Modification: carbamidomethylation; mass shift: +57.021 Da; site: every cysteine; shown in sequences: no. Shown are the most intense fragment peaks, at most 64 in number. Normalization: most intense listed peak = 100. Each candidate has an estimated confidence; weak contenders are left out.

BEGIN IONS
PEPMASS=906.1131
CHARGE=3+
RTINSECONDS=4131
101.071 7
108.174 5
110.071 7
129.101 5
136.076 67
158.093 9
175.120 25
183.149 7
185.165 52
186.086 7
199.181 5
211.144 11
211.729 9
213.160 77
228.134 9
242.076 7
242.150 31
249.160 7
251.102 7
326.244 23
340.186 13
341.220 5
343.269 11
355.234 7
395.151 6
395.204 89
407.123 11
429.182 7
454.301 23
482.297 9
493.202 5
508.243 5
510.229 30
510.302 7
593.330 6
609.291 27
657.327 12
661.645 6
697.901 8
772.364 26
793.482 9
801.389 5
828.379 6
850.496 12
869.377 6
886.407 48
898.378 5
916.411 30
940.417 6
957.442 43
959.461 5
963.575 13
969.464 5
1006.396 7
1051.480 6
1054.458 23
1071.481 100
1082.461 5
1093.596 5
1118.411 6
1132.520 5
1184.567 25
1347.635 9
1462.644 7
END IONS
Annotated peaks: 175.120 y1 +R; 395.204 y3 +GY; 510.229 y4 +D; 609.291 y5 +V; 772.364 y6 +Y; 886.407 y7 +N; 957.442 y8 +A; 1071.481 y9 +N; 1184.567 y10 +I; 1347.635 y11 +Y; 1462.644 y12 +D; 213.160 b2 +VI; 326.244 b3 +L; 454.301 b4 +Q; 793.482 b7 +PLE; 850.496 b8 +G; 963.575 b9 +I; 158.093 y1-NH3; 493.202 y4-NH3; 869.377 y7-NH3; 940.417 y8-NH3; 1054.458 y9-NH3; 1093.596 b10-NH3; 185.165 a2; 183.149 int(PL-CO); 186.086 int(NA); 211.144 int(PL); 228.134 int(IN); 242.150 int(LQ); 340.186 int(PLE); 355.234 int(ILQ); 407.123 int(M(ox)GSD); 657.327 int(PLEGIM(ox)); 101.071 imm. Q; 136.076 imm. Y
Call: VILQPLEGIM(ox)GSDYINANYVDGYR, 99%
Elemental formula: C121H186N30O39S; Precursor mass error: -1.5 ppm; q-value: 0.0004

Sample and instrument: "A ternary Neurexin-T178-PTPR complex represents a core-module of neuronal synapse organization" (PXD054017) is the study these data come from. The study's record names Mus musculus and Rattus norvegicus. The proteins underwent trypsin digestion.